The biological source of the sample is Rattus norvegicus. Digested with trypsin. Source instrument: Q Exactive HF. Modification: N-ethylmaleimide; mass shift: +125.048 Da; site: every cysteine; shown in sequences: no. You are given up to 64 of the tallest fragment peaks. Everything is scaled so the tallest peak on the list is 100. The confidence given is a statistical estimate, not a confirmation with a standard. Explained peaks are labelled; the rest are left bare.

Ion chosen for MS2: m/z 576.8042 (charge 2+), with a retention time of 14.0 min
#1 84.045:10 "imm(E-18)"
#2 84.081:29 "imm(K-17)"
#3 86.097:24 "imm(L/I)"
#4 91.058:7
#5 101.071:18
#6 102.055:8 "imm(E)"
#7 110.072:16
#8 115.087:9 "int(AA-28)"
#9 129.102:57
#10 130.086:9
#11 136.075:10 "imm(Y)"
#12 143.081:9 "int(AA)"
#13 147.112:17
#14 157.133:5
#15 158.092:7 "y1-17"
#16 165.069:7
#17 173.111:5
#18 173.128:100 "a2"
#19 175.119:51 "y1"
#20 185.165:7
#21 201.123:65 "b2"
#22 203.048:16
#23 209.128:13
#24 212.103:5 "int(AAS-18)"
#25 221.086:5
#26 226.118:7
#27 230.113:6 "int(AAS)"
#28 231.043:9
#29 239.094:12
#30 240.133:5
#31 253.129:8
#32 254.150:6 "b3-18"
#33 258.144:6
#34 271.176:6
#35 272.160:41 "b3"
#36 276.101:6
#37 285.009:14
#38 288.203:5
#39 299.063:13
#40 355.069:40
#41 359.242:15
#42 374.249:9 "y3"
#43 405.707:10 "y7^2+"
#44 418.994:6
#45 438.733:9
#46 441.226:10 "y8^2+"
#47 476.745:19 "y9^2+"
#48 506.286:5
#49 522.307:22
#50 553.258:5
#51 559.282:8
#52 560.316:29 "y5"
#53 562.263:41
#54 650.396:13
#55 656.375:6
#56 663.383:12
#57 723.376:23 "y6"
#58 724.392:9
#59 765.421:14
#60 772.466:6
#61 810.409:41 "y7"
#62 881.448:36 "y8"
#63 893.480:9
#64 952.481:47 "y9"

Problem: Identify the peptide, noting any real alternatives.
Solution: SLAASYGEAKR
Probability correct: 0.99

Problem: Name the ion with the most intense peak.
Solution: The ion observed at m/z 173.128 is a2. It represents the first 2 residues (SL), charge 1+, minus CO.

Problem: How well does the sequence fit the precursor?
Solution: The m/z calculates to 576.8040, so the error is +0.3 ppm.